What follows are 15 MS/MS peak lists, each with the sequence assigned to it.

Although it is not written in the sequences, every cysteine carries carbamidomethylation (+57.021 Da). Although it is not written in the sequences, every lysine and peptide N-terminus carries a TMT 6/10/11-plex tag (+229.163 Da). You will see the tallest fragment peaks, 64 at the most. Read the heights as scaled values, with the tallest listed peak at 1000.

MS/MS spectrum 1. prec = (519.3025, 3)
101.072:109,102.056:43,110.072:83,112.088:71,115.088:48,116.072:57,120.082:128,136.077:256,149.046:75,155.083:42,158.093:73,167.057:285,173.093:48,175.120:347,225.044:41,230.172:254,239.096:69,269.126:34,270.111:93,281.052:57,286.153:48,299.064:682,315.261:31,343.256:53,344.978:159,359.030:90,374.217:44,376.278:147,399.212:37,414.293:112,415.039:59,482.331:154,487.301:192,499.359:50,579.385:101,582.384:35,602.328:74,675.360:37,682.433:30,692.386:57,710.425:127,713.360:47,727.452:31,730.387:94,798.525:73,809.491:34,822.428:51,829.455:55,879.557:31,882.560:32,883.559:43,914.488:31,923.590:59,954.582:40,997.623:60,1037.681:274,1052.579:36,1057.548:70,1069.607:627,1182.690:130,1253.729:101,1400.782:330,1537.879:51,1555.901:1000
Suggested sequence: LRPMVQDLAQR
Probability: 99%
Other possibilities: -
Fragment annotation: precursor (1555.901); b7 (1069.607); y1 (175.120); whole tag (230.172); y4 (487.301); b2-NH3 (482.331); b8 (1182.690); b4-NH3 (710.425); imm. Q (101.072); b9 (1253.729); b3-NH3 (579.385); y6 (730.387); y5 (602.328); y1-NH3 (158.093); imm. R-NH3 (112.088); y9 (1057.548); y7 (829.455); b1 (343.256); b2 (499.359); y2-NH3 (286.153); y6-NH3 (713.360); y3 (374.217); b6 (954.582); b7-NH3 (1052.579); b5-NH3 (809.491); b4 (727.452); a1 (315.261)

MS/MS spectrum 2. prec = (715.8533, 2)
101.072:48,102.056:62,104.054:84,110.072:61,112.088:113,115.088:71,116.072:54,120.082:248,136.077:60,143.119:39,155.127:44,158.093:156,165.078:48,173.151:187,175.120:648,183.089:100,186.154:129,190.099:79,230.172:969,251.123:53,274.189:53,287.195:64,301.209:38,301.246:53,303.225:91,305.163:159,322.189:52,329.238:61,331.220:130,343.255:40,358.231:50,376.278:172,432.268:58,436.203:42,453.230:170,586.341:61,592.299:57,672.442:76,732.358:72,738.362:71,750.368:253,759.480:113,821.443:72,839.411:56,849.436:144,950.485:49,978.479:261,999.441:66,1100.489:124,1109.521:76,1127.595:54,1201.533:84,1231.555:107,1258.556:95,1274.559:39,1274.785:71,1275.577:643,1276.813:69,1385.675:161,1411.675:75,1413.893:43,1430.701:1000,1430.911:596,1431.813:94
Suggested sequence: TTCTGVEMFR
Probability: 99%
Other possibilities: -
Fragment annotation: precursor (1430.701); whole tag (230.172); y1 (175.120); b7 (978.479); b5 (750.368); imm. F (120.082); y3 (453.230); y2-NH3 (305.163); y1-NH3 (158.093); b6 (849.436); b1 (331.220); y9 (1100.489); imm. R-NH3 (112.088); a1 (303.225); imm. M (104.054); b8 (1109.521); b5-H2O (732.358); a6 (821.443); y6 (738.362); y8 (999.441); imm. E (102.056); b2 (432.268); b3 (592.299); y7 (839.411); y2 (322.189); a7 (950.485); y3-NH3 (436.203)

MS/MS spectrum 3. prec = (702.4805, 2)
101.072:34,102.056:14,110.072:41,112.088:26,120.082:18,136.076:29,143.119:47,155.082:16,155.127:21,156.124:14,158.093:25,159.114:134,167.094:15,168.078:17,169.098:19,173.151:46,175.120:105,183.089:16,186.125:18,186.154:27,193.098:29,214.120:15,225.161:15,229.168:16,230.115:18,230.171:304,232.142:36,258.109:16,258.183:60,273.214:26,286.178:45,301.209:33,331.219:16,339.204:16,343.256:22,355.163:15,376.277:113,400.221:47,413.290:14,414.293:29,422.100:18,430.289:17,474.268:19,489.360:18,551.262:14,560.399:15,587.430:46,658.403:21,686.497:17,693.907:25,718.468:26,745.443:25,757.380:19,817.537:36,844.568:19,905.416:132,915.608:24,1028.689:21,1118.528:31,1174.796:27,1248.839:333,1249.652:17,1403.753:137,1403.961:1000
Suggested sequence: KVSAALK
Probability: 90%
Other possibilities: -
Fragment annotation: precursor (1403.961); whole tag (230.171); y1 (376.277); b1 (587.430); y6 (817.537); y5 (718.468); b5 (915.608); b6 (1028.689); b4 (844.568); y2 (489.360); b2 (686.497); y3 (560.399)

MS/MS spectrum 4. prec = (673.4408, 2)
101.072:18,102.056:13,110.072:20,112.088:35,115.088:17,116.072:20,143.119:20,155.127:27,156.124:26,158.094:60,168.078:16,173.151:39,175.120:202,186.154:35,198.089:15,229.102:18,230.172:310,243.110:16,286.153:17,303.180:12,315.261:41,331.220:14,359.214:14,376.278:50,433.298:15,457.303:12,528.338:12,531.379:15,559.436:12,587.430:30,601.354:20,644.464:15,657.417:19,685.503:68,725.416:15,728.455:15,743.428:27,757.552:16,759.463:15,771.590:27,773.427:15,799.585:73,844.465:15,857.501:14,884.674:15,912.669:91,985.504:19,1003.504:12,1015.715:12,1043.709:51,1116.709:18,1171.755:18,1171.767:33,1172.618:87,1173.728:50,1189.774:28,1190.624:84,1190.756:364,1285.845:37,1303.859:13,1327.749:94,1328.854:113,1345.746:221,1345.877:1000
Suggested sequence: KVILMQR
Probability: 98%
Other possibilities: -
Fragment annotation: precursor (1345.877); whole tag (230.172); y1 (175.120); b4 (912.669); b3 (799.585); y1-NH3 (158.094); b5 (1043.709); imm. R-NH3 (112.088); b6 (1171.767); b1 (587.430); a3 (771.590); imm. Q (101.072); y2-NH3 (286.153); y6 (759.463); a4 (884.674); a1 (559.436); a5 (1015.715); y2 (303.180)

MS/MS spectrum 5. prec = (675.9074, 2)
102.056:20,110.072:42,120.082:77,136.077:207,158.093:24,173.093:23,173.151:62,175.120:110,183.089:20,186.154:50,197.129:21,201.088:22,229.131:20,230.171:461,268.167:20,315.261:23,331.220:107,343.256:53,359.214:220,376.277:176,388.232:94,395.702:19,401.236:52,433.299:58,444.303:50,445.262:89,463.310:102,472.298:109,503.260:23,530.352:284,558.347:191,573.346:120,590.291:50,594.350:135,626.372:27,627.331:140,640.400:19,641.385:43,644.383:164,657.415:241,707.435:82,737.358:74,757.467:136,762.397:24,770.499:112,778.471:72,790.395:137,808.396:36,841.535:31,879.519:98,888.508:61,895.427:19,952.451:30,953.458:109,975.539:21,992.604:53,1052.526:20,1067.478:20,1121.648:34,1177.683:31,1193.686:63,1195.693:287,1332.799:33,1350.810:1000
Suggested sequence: ELTAIMSK
Probability: 99%
Other possibilities: -
Fragment annotation: precursor (1350.810); whole tag (230.171); b1 (359.214); y1 (376.277); b4 (644.383); b5 (757.467); y3 (594.350); b3 (573.346); b2 (472.298); a1 (331.220); y2 (463.310); y6 (879.519); y4 (707.435); y5 (778.471); b6 (888.508); y7 (992.604); a2 (444.303); b4-H2O (626.372); b7 (975.539); imm. E (102.056)

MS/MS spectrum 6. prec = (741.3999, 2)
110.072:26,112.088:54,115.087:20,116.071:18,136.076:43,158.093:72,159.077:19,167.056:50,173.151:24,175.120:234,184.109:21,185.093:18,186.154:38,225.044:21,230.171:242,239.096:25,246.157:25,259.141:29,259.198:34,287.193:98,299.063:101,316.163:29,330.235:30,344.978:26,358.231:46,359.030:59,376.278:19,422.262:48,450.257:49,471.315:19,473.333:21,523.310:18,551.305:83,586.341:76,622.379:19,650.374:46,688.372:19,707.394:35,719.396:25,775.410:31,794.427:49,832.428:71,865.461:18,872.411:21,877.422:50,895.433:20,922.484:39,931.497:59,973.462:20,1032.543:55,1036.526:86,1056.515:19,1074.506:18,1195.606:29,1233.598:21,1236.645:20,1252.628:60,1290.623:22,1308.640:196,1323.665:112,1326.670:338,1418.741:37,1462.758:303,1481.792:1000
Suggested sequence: GYTVGSAGNISAR
Probability: 99%
Other possibilities: -
Fragment annotation: precursor (1481.792); whole tag (230.171); y1 (175.120); b1 (287.193); b9 (1036.526); b3 (551.305); y1-NH3 (158.093); y9 (832.428); y10 (931.497); y11 (1032.543); imm. R-NH3 (112.088); b2 (450.257); b6 (794.427); a2 (422.262); b4 (650.374); imm. Y (136.076); b8 (922.484); b5 (707.394); a1 (259.198); y8 (775.410); y12 (1195.606); y3-NH3 (316.163); y2 (246.157); b11 (1236.645); a4 (622.379); y7 (688.372); b7 (865.461); a3 (523.310)

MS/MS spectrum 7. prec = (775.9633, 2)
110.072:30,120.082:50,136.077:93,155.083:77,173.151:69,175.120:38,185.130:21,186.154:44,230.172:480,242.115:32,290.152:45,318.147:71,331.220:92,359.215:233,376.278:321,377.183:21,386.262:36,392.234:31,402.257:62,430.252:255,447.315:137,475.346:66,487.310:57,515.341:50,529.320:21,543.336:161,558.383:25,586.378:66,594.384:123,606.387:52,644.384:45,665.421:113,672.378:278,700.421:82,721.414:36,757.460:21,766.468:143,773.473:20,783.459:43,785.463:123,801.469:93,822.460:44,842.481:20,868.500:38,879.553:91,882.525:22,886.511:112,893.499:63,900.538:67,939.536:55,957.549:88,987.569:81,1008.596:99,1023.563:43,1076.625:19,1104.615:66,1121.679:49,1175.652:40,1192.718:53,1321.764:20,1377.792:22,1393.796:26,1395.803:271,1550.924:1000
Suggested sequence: EAIELTAFAK
Probability: 99%
Other possibilities: -
Fragment annotation: precursor (1550.924); whole tag (230.172); y1 (376.278); b4 (672.378); b2 (430.252); b1 (359.215); b3 (543.336); y5 (766.468); y2 (447.315); y3 (594.384); b5 (785.463); y4 (665.421); b6 (886.511); y7 (1008.596); a1 (331.220); y6 (879.553); b7 (957.549); b8 (1104.615); a2 (402.257); b7-H2O (939.536); y9 (1192.718); a3 (515.341); imm. F (120.082); y8 (1121.679); int. AFA (290.152); a4 (644.384); b9 (1175.652); b6-H2O (868.500); int. AI (185.130); a8 (1076.625)

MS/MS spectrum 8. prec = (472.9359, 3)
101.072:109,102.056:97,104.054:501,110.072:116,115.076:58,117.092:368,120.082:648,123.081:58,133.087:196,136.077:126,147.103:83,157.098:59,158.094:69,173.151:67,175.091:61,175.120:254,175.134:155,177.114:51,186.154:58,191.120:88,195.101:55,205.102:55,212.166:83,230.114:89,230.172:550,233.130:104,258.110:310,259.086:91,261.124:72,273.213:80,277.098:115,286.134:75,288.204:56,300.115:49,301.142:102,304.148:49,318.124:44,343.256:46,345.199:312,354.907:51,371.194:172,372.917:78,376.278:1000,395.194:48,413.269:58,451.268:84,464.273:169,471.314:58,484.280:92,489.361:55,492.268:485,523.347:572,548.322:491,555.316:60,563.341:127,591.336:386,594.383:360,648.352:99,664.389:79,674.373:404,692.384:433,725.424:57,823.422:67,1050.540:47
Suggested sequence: DFVTMAFK
Probability: 99%
Other possibilities: -
Fragment annotation: y1 (376.278); imm. F (120.082); y2 (523.347); whole tag (230.172); imm. M (104.054); b2 (492.268); b4 (692.384); b4-H2O (674.373); b3 (591.336); y3 (594.383); b1 (345.199); a2 (464.273); a3 (563.341); a4 (664.389); b5 (823.422); y4 (725.424)

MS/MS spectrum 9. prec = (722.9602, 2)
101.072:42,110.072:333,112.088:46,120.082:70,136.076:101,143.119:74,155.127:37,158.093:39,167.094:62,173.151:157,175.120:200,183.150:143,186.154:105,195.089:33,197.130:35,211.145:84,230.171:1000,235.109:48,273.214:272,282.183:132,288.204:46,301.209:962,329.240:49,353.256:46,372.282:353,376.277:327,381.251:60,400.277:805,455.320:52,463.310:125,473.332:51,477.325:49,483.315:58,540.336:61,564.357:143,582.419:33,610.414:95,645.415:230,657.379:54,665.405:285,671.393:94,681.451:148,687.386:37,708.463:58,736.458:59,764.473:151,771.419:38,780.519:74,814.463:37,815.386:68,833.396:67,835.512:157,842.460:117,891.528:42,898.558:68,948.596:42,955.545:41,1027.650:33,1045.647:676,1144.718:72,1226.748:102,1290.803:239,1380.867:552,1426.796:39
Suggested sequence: AVPLAVTTSK
Probability: 99%
Other possibilities: -
Fragment annotation: whole tag (230.171); b1 (301.209); b2 (400.277); y8 (1045.647); a2 (372.282); y1 (376.277); y4 (665.405); a1 (273.214); y6 (835.512); y5 (764.473); b5 (681.451); int. PL-CO (183.150); y3 (564.357); int. PLA (282.183); y2 (463.310); b4 (610.414); int. PL (211.145); b6 (780.519); y9 (1144.718); int. VPLA (381.251); y7 (948.596); int. VP (197.130); a4 (582.419)

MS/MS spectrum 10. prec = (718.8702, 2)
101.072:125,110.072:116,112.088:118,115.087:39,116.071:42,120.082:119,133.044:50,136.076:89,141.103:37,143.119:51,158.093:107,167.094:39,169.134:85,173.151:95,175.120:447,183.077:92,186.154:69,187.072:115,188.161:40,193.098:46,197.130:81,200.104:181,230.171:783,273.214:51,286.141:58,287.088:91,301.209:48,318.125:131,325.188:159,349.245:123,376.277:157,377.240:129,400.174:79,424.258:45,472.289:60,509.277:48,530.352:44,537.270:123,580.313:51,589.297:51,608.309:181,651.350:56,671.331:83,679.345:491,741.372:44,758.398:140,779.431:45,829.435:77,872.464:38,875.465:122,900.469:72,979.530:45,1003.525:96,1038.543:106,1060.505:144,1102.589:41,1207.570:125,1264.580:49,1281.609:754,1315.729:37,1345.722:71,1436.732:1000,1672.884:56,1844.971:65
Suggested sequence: FCAAPVQVCR
Probability: 99%
Other possibilities: -
Fragment annotation: precursor (1436.732); whole tag (230.171); b4 (679.345); y1 (175.120); b3 (608.309); int. PVQ (325.188); y9 (1060.505); y6 (758.398); y2-NH3 (318.125); b1 (377.240); imm. Q (101.072); b2 (537.270); a1 (349.245); b6 (875.465); imm. F (120.082); imm. R-NH3 (112.088); y1-NH3 (158.093); b7 (1003.525); y7 (829.435); y8 (900.469); a4 (651.350); a3 (580.313); imm. C(cam) (133.044); a2 (509.277); int. PVQV (424.258); y6-NH3 (741.372); b8 (1102.589)

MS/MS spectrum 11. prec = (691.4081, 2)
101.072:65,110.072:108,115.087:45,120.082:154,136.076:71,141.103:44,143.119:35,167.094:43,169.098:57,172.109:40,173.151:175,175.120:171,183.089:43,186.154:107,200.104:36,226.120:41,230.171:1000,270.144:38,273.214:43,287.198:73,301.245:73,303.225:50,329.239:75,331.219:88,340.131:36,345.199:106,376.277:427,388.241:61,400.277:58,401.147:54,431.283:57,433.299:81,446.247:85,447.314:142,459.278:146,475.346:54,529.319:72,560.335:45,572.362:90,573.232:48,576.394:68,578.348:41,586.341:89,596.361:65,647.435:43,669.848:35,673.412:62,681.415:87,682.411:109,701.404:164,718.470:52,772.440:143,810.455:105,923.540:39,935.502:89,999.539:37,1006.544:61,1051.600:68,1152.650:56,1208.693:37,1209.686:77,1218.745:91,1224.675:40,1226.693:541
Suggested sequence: TGALEAYAK
Probability: 99%
Other possibilities: -
Fragment annotation: whole tag (230.171); y1 (376.277); b5 (701.404); b3 (459.278); b6 (772.440); y2 (447.314); precursor-H2O^2 (682.411); y5 (810.455); b4 (572.362); b7 (935.502); b1 (331.219); y4 (681.415); imm. Y (136.076); y8 (1051.600); a5 (673.412); b2 (388.241); b8 (1006.544); a3 (431.283); a1 (303.225); y6 (923.540)

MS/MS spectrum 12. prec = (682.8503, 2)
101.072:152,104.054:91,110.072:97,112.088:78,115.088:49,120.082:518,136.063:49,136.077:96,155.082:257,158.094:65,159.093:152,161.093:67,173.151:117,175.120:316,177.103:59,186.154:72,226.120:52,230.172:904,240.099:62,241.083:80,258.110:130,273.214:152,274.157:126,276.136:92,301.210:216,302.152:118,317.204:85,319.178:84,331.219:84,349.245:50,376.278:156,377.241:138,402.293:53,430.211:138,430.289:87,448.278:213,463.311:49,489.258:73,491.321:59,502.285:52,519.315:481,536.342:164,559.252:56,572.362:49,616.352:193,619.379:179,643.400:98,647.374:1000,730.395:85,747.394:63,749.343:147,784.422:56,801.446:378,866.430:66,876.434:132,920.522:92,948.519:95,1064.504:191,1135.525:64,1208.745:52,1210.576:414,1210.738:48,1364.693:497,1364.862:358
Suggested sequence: SIADMEWQR
Probability: 90%
Other possibilities: -
Fragment annotation: whole tag (230.172); precursor (1364.693); y1 (175.120); b4 (616.352); imm. Q (101.072); imm. W (159.093); y5 (749.343); b6 (876.434); imm. M (104.054); b2 (430.289); b1 (317.204); imm. R-NH3 (112.088); y3 (489.258); y1-NH3 (158.094); b5 (747.394); a2 (402.293)

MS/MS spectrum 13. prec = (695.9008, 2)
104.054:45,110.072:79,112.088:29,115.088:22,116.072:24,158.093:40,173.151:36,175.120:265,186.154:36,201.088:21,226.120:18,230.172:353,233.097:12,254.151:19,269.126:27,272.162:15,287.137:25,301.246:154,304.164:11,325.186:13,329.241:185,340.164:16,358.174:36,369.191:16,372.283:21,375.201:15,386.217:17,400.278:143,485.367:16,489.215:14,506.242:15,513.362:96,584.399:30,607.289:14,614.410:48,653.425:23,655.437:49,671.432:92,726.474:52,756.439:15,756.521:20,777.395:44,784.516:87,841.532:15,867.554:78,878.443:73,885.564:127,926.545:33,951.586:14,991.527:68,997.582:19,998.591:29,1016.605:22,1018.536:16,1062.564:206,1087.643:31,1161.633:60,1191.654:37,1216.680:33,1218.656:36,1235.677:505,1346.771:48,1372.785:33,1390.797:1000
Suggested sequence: VALTGLTMAER
Probability: 99%
Other possibilities: -
Fragment annotation: precursor (1390.797); whole tag (230.172); y1 (175.120); y10 (1062.564); b1 (329.241); a1 (301.246); b2 (400.278); b7 (885.564); b3 (513.362); b5 (671.432); b6 (784.516); b7-H2O (867.554); y8 (878.443); y9 (991.527); b4 (614.410); imm. M (104.054); y7 (777.395); y1-NH3 (158.093); y3-NH3 (358.174); b10 (1216.680); b9 (1087.643); b8-H2O (998.591); imm. R-NH3 (112.088); y2-NH3 (287.137); b5-H2O (653.425); b8 (1016.605); a2 (372.283); int. AE (201.088); a6 (756.521); int. LTG-H2O (254.151); a3 (485.367); int. LTG (272.162); y3 (375.201); y4 (506.242); y4-NH3 (489.215); y5 (607.289); int. TM (233.097); y2 (304.164)

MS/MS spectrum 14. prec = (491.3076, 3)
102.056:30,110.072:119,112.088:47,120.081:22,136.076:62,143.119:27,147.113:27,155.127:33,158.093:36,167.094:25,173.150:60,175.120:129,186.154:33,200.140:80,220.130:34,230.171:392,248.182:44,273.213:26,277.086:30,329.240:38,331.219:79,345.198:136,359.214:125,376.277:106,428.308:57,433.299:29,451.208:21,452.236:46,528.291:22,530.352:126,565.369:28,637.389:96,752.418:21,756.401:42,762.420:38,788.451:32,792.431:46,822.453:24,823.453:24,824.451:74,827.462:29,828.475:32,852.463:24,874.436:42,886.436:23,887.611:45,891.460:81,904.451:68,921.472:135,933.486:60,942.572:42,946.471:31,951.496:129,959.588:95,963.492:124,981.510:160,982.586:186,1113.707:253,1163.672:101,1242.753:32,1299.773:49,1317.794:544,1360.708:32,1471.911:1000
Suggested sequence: EPEKPGK
Probability: 90%
Other possibilities: -
Fragment annotation: precursor (1471.911); whole tag (230.171); y6 (1113.707); y3 (530.352); b1 (359.214); y1 (376.277); a1 (331.219); y4 (887.611); b4 (942.572); imm. E (102.056); y2 (433.299)

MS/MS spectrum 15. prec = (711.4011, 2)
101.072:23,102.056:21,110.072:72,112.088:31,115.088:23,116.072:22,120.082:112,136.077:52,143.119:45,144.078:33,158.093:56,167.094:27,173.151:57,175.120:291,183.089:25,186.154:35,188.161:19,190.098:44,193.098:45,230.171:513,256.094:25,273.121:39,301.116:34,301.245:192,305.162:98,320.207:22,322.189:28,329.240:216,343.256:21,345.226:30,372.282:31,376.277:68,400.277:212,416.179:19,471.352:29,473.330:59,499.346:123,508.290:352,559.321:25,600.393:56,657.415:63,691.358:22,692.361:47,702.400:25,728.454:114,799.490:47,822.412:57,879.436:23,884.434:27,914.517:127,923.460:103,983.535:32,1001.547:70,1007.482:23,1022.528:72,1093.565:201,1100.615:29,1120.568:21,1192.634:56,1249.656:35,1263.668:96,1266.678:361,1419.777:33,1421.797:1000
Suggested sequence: VAVTGAADSVFR
Probability: 99%
Other possibilities: -
Fragment annotation: precursor (1421.797); whole tag (230.171); y4 (508.290); y1 (175.120); b1 (329.240); b2 (400.277); y11 (1093.565); a1 (301.245); b8 (914.517); b3 (499.346); b6 (728.454); imm. F (120.082); y9 (923.460); y2-NH3 (305.162); y10 (1022.528); b9 (1001.547); b5 (657.415); y8 (822.412); b4 (600.393); y1-NH3 (158.093); b7 (799.490); b9-H2O (983.535); imm. R-NH3 (112.088); a2 (372.282); b10 (1100.615); a3 (471.352); y2 (322.189); precursor-H2O^2 (702.400)

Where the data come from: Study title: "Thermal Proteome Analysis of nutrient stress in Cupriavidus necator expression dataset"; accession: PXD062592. Species sampled: Cupriavidus necator H16. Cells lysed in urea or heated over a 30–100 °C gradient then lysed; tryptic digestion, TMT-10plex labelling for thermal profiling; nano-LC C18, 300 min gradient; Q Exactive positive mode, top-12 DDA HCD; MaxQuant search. The peptides come from proteins digested with trypsin. Data were collected on Q Exactive. Processing: isotope clusters collapsed and converted to charge 1; other peaks left as measured.